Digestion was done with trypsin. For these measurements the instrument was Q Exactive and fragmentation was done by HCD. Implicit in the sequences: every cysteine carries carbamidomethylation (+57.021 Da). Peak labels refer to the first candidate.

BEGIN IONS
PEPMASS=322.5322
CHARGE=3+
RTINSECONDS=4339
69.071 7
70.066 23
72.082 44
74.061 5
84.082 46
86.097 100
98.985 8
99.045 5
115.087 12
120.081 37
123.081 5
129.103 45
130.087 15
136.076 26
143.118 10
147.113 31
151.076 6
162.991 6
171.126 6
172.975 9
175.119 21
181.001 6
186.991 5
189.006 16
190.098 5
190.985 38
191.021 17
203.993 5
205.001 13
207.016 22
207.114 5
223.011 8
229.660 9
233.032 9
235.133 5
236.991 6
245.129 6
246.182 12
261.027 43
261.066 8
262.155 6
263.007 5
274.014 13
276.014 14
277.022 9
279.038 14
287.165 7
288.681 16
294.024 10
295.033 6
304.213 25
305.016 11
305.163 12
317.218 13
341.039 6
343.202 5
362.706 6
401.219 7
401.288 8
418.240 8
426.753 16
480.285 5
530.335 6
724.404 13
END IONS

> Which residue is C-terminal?
K (lysine).

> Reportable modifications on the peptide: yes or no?
The answer is no.

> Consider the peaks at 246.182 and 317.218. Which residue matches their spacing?
The spacing of 71.036 matches alanine (A), whose residue mass is 71.037.

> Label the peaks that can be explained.
y1 +K = 147.113, y1^2+ = 74.061, y2 +V = 246.182, y3 +A = 317.218, y4 +Y = 480.285, y6 +PF = 724.404, y6^2+ = 362.706, y7^2+ +K = 426.753, y1-H2O = 129.103, y1-NH3 = 130.087, y7-NH3^2+ = 418.240, imm. P = 70.066, imm. V = 72.082, imm. K-NH3 = 84.082, imm. L/I = 86.097, imm. F = 120.081, imm. Y = 136.076

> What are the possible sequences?
- IKPFYAVK	very high

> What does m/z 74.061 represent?
Ion y1^2+ is the peak at m/z 74.061: the last residue (K), charge 2+.

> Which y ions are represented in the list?
y1, y2, y3, y4, y6 and y7.

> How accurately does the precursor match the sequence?
The theoretical m/z is 322.5321, which gives an error of +0.2 ppm.

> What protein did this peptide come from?
Ornithine decarboxylase (SPE1, P08432), residues 109 to 116.